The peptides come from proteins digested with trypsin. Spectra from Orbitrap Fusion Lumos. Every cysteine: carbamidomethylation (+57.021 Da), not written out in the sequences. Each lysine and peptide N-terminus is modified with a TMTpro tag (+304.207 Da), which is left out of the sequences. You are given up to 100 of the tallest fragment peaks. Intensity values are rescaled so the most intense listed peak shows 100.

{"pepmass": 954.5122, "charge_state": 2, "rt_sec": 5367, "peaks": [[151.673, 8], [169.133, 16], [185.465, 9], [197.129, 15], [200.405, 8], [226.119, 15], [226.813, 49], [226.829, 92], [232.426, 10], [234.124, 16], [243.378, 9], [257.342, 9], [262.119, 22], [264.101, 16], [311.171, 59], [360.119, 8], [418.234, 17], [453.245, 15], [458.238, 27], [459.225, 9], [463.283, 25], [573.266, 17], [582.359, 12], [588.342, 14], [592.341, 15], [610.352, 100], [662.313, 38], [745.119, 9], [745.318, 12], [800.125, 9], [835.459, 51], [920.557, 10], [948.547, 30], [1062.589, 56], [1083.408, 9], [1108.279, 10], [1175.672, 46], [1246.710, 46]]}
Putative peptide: GTFPQLNLAPVNFDA
Assignment confidence: 0.99
Alternative assignments: none in contention
Precursor error: -0.8 ppm | Backbone bonds with an ion: 7 of 14 | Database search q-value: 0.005 | Neutral mass: 1907.010 Da | Cleavage: one end was not made by the enzyme | Order not shown by the fragments: G1-T2, P4-Q5, P10-A15
Annotation: {"y(6)": 662.313, "b(2)": 463.283, "b(3)": 610.352, "b(5)": 835.459, "b(6)": 948.547, "b(7)": 1062.589, "b(8)": 1175.672, "b(9)": 1246.710, "b(3)-H2O": 592.341, "a(3)": 582.359, "a(6)": 920.557, "internal-PV-CO": 169.133, "internal-PV": 197.129, "internal-PQ": 226.119, "internal-NF-CO": 234.124, "internal-NF": 262.119, "internal-PVN": 311.171, "internal-PQLN": 453.245, "internal-PVNF": 458.238, "internal-PVNFD": 573.266}